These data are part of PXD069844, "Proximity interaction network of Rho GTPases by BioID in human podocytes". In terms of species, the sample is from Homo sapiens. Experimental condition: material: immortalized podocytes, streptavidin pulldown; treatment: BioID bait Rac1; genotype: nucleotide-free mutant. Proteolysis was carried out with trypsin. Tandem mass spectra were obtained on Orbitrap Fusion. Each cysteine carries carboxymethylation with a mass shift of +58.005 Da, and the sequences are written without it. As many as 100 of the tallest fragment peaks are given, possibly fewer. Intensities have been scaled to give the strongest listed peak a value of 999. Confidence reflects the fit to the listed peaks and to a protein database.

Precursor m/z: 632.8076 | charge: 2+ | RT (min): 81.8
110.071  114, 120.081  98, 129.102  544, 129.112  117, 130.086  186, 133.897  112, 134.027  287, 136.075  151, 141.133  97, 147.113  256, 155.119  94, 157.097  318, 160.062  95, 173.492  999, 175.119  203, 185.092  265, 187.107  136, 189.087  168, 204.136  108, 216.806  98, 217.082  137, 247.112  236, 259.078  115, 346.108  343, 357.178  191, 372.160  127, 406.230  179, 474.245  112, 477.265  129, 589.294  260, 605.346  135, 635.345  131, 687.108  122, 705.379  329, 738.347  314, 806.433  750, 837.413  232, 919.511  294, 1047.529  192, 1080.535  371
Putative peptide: SPCLTALDTTGK
Certainty: 99%
Formula: C52H89N13O21S | Calculated monoisotopic mass: 1263.6017 Da | Matched intensity: 52% | Bond coverage: 8 of 11 | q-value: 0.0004 | From protein: Disco-interacting protein 2 homolog A (DIP2A, Q14689) | Protein positions: 349-360 | Species: Homo sapiens | Precursor neutral mass: 1263.601 Da | Residues whose order the peaks leave open: A6-D8
Identified fragments:
- 129.10: y1-H2O
- 130.09: y1-NH3
- 147.11: y1
- 157.10: a2
- 185.09: b2
- 187.11: y2-NH3
- 189.09: DT-CO internal
- 204.14: y2
- 217.08: DT internal
- 346.11: b3
- 372.16: PCL internal
- 406.23: y4
- 589.29: y11++
- 705.38: y7
- 806.43: y8
- 919.51: y9
- 1080.54: y10